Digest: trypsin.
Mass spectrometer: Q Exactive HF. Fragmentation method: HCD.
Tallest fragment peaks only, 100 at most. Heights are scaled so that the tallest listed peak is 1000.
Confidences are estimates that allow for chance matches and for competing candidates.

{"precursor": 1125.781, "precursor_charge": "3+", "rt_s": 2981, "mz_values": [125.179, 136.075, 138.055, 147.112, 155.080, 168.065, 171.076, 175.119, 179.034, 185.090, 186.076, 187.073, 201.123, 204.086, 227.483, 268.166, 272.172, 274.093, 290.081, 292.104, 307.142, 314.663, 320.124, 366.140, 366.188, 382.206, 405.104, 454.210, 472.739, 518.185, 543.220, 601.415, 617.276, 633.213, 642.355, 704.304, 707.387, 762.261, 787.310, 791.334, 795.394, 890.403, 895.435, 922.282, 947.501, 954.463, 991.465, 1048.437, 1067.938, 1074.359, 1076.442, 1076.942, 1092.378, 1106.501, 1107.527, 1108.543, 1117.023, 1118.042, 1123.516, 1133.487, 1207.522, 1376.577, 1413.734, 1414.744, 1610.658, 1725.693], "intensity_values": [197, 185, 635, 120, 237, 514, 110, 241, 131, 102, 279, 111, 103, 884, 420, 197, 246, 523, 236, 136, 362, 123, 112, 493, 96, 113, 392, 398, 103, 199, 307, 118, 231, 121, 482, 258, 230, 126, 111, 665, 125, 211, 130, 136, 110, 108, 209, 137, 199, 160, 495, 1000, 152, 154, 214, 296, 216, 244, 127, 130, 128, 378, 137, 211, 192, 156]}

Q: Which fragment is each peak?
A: imm(Y) 136.08 | y1 147.11 | IPG internal 268.17 | b2 290.08 | y2 307.14 | b3 405.10 | y3 454.21 | b4 518.19 | PGIC(cam)D internal 543.22 | y4 617.28 | b5 633.21 | y5 704.30 | b6 762.26 | y6 791.33 | y7 890.40 | b7 922.28 | y8 991.47 | y19-18^2 1067.94 | y19^2 1076.94 | b9-18 1092.38 | y9 1106.50 | y20^2 1133.49 | y10 1207.52 | y14 1610.66 | y15 1725.69

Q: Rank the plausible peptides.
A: C(cam)EDIDEC(cam)STIPGIC(cam)DGGEC(cam)TN(deam)TVSSYFC(cam)K - 90%; alternatively C(cam)EDIDEC(cam)STIPGIC(cam)DGGEC(cam)TNTVSSYFC(cam)K selected as M+1 - 5%
A deamidated peptide is hard to tell from a heavier isotope of the unmodified one.

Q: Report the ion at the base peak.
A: m/z 1076.942 corresponds to y19^2, i.e. the last 19 residues (PGICDGGECTNTVSSYFCK), charge 2+.

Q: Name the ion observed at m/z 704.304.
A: mz=704.304; ion=y5; description=the last 5 residues (SYFCK), charge 1+

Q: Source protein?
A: Fibrillin-1 (FBN1, P98133), residues 286 to 314.